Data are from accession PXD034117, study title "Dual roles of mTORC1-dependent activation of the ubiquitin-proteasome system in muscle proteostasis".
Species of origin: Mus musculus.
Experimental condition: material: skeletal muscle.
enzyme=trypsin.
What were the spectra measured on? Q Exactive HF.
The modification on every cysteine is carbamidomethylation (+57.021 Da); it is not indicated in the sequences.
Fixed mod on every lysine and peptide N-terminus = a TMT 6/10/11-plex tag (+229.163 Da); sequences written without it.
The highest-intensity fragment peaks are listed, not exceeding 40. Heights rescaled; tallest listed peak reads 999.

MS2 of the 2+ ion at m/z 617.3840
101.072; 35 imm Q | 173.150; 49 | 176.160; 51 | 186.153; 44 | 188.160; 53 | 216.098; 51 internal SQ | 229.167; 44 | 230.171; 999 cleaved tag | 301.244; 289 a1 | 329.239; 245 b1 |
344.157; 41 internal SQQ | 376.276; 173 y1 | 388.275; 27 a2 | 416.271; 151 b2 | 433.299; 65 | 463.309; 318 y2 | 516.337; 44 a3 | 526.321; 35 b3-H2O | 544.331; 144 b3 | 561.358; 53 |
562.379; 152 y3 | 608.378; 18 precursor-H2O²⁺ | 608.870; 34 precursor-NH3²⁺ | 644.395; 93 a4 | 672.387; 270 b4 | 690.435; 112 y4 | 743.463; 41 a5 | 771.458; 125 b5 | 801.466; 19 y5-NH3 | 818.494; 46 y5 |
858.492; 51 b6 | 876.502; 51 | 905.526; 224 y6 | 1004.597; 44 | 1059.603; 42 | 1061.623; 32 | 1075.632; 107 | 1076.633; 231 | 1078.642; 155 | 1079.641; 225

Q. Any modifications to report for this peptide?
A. No.

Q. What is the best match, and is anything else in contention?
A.
* VSQQVSK 0.99